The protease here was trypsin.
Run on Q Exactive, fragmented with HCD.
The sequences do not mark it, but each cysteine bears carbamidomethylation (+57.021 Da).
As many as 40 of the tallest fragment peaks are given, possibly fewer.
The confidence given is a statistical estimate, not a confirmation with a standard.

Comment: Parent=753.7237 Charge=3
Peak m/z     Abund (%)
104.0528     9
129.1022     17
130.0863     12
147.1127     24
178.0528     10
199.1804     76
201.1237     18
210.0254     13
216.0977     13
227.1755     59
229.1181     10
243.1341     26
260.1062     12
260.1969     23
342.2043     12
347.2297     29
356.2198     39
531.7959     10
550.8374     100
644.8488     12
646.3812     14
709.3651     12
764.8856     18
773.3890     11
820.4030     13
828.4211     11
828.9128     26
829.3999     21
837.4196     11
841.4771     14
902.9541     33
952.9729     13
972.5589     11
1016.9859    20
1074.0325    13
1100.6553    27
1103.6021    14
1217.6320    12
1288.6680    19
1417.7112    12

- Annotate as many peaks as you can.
  147.1127,y_1
260.1969,y_2
347.2297,y_3
646.3812,y_6
1103.6021,y_10
1217.6320,y_11
1288.6680,y_12
644.8488,y_12++
1417.7112,y_13
709.3651,y_13++
773.3890,y_14++
837.4196,y_15++
902.9541,y_16++
1016.9859,y_18++
227.1755,b_2
356.2198,b_3
129.1022,y_1-H2O
130.0863,y_1-NH3
764.8856,y_14-NH3++
828.4211,y_15-H2O++
828.9128,y_15-NH3++
199.1804,a_2
201.1237,int IS
216.0977,int NT
229.1181,int EV
243.1341,int LE
260.1062,int MQ
342.2043,int LEV
104.0528,imm(M)

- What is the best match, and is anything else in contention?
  {"ILEVMQQEANNTNKGEISLK": "99%"}

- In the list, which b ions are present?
  b2 and b3.

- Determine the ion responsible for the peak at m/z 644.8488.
  m/z 644.8488 is y_12++: the last 12 residues (ANNTNKGEISLK), charge 2+.

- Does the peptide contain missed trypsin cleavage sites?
  Yes, 1: after K14.

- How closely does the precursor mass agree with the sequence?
  The error is -3.7 ppm relative to the theoretical m/z of 753.7265.